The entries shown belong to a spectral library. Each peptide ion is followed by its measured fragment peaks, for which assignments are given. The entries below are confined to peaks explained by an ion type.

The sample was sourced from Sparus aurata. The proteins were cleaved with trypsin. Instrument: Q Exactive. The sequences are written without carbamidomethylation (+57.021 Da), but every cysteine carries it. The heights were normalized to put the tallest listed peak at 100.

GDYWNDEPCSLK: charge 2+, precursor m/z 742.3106
129.102  14% = y1-H2O+
130.086  10% = y1-NH3+
136.075  100% = imm Y
147.112  21% = y1+
159.091  72% = imm W
258.089  7% = PC internal
260.195  5% = y2+
322.153  11% = YW-CO internal
336.117  12% = b3+
345.121  8% = PCS internal
347.227  9% = y3+
350.148  10% = YW internal
507.256  6% = y4+
522.197  5% = b4+
604.309  61% = y5+
715.340  11% = y6-H2O+
733.351  15% = y6+
848.377  22% = y7+
945.394  8% = y8-NH3+
962.419  49% = y8+
1131.469  4% = y9-NH3+
1148.498  14% = y9+
How sure: 0.99

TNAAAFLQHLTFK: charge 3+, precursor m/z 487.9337
110.071  100% = imm H
120.080  77% = imm F
129.101  96% = y1-H2O+
130.086  37% = y1-NH3+
147.112  70% = y1+
214.117  10% = AAA internal
216.096  37% = b2+
294.179  11% = y2+
395.226  14% = y3+
552.810  12% = y9++
645.368  18% = y5+
773.425  19% = y6+
886.508  17% = y7+
How sure: 0.99

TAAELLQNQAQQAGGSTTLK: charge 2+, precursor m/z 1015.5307
147.111  37% = y1+
173.091  45% = b2+
201.086  54% = AE internal
244.127  38% = b3+
314.169  46% = AEL internal
355.158  37% = b4-H2O+
361.243  36% = y3+
373.171  71% = b4+
458.259  40% = a5+
468.243  54% = b5-H2O+
486.253  99% = b5+
599.338  29% = b6+
606.339  36% = y6+
663.365  100% = y7+
734.399  62% = y8+
862.460  38% = y9+
973.489  38% = y10-NH3+
990.514  54% = y10+
1061.552  96% = y11+
1172.593  36% = y12-NH3+
1189.605  43% = y12+
1190.610  45% = y12+ M+1
1303.658  98% = y13+
1414.694  71% = y14-NH3+
1431.710  74% = y14+
1432.717  76% = y14+ M+1
1544.794  76% = y15+
How sure: 0.99